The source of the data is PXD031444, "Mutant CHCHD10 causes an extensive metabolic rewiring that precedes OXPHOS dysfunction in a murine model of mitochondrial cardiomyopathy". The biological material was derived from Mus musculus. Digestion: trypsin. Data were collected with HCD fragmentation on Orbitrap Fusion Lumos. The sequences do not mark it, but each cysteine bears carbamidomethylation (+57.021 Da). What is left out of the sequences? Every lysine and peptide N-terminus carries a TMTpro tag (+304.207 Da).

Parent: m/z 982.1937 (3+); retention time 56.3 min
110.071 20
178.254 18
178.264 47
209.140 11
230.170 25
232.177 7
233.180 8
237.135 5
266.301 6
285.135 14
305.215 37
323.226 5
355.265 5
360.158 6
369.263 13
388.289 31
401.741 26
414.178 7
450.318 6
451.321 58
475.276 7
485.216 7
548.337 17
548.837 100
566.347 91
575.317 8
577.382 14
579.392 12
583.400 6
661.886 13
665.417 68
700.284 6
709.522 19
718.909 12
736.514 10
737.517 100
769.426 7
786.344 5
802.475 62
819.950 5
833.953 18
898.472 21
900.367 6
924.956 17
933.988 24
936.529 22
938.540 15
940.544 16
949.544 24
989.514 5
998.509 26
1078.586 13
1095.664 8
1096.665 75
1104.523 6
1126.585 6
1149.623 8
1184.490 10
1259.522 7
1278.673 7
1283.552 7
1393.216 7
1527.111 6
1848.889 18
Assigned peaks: imm H = 110.071, HV-28 internal = 209.140, HV internal = 237.135, FH internal = 285.135, cleaved tag = 305.215, PFD internal = 360.158, b(1)^2 = 369.263, y(4)^2 = 401.741, EFH internal = 414.178, y(1) = 451.321, y(5)^2 = 475.276, AEFH internal = 485.216, y(2)-18 = 548.337, b(4)^2 = 548.837, y(2) = 566.347, y(7)^2 = 575.317, b(6)^2 = 661.886, y(3) = 665.417, PENTEE internal = 700.284, a(1) = 709.522, b(7)^2 = 718.909, b(1) = 737.517, b(8)^2 = 769.426, y(4) = 802.475, b(9)^2 = 833.953, b(10)^2 = 898.472, y(13)^2 = 924.956, b(11)^2 = 933.988, y(5) = 949.544, b(12)-18^2 = 989.514, b(12)^2 = 998.509, y(6) = 1078.586, b(4) = 1096.665, y(16)^2 = 1104.523, y(7) = 1149.623, y(8) = 1278.673, y(13) = 1848.889
Call: KPFDPENTEEAEFHVDK
Chance of being right: 99%
Elemental formula: C114[13C]21H205N25[15N]6O41
Calculated mass: 2943.5436 Da
Matched intensity: 75%
Cleavages seen: 13 of 16
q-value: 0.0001
Precursor neutral mass: 2943.559 Da
Order taken from the database: P2-D4, P5-E6